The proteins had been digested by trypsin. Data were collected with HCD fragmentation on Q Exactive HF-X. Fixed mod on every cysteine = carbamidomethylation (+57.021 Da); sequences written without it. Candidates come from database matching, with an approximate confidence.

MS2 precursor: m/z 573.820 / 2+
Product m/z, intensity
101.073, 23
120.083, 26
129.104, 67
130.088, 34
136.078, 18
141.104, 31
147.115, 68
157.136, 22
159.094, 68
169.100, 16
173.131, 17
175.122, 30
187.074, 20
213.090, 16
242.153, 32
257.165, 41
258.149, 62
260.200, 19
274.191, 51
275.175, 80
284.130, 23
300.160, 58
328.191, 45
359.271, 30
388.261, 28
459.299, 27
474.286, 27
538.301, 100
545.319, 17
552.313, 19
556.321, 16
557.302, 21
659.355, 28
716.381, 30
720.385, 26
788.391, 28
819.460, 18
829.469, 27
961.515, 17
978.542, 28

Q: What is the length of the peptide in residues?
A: 10 residues in total.

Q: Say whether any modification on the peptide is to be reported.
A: None.

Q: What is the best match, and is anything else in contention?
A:
1) APDNFKDVLK	confident

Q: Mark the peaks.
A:
| m/z | ion |
|---|---|
| 120.083 | imm(F) |
| 129.104 | y1-18 |
| 130.088 | y1-17 |
| 141.104 | a2 |
| 147.115 | y1 |
| 169.100 | b2 |
| 260.200 | y2 |
| 284.130 | b3 |
| 328.191 | DVL internal |
| 359.271 | y3 |
| 538.301 | y9(2+) |
| 961.515 | y8-17 |
| 978.542 | y8 |